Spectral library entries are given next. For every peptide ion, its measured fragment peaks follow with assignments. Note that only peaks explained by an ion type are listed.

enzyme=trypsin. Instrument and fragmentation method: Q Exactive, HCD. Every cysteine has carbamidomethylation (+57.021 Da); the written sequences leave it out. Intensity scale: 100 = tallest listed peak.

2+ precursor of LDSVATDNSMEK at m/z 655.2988
129.103 19 y1-H2O
130.086 6 y1-NH3
147.113 13 y1
159.113 27 internal SV-CO
187.108 13 internal SV
189.088 7 internal TD-CO
199.072 9 internal TD-H2O
201.124 23 a2
217.083 11 internal TD
229.118 43 b2
258.145 7 y2-H2O
276.155 6 y2
284.124 8 internal DSV-H2O
298.140 36 b3-H2O
302.134 5 internal DSV
316.151 30 b3
373.170 5 internal DSVA
397.210 10 b4-H2O
407.196 6 y3
494.228 7 y4
608.270 14 y5
723.298 18 y6
824.346 46 y7
877.374 10 y8-H2O
895.384 100 y8
994.453 14 y9
1034.444 10 b10
1081.484 30 y10
1196.514 15 y11
Match confidence: 99%